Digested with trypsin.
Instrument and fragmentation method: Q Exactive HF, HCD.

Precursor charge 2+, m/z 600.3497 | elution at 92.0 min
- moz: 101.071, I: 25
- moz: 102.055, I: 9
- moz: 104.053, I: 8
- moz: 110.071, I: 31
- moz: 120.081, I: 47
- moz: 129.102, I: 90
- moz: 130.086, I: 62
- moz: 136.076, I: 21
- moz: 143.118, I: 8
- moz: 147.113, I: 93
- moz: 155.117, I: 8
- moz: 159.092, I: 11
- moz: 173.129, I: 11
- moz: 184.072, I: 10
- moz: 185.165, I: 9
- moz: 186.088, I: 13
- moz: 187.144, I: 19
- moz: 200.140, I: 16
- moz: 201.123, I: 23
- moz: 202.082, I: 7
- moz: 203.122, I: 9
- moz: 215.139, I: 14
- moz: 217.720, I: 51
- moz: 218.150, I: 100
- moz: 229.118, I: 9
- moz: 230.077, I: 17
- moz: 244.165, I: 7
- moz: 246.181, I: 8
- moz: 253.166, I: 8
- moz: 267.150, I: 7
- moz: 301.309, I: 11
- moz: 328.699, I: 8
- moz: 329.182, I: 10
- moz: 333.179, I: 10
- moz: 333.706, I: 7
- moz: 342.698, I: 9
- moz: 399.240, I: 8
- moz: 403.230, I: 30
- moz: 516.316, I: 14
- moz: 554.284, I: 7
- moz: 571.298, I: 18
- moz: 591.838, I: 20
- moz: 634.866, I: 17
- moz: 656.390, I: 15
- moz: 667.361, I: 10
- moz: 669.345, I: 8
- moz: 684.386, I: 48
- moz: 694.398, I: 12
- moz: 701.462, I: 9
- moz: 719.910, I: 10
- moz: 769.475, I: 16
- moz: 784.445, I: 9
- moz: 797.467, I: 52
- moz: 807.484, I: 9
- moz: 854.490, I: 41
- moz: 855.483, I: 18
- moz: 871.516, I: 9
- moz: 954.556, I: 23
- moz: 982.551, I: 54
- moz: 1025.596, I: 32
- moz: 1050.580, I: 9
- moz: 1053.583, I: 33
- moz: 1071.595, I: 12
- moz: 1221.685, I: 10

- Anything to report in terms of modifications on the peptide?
  Yes. To be listed: acetylation on the N-terminus.

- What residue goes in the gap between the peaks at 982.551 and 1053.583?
  A residue mass of 71.037, that of alanine (A), matches the observed gap of 71.032.

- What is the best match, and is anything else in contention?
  {"[+42.0106]-MLRQILGQAK": "very high"}

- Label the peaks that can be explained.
  101.071 Q immonium
104.053 M immonium
129.102 y1-H2O
130.086 y1-NH3
147.113 y1
186.088 GQ internal
200.140 y2-H2O
201.123 y2-NH3
218.150 y2
329.182 y3-NH3
342.698 b5++
399.240 b6++
403.230 y4
516.316 y5
571.298 b4
591.838 parent-NH3++
656.390 a5
667.361 b5-NH3
684.386 b5
769.475 a6
797.467 b6
854.490 b7
954.556 a8
982.551 b8
1025.596 a9
1053.583 b9

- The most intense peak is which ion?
  m/z 218.150 is labelled y2, which refers to the last 2 residues (AK), charge 1+.

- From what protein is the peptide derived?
  Cytochrome c oxidase subunit NDUFA4 (Ndufa4, Q62425), residues 1 to 10.

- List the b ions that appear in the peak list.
  b4, b5, b6, b7, b8 and b9.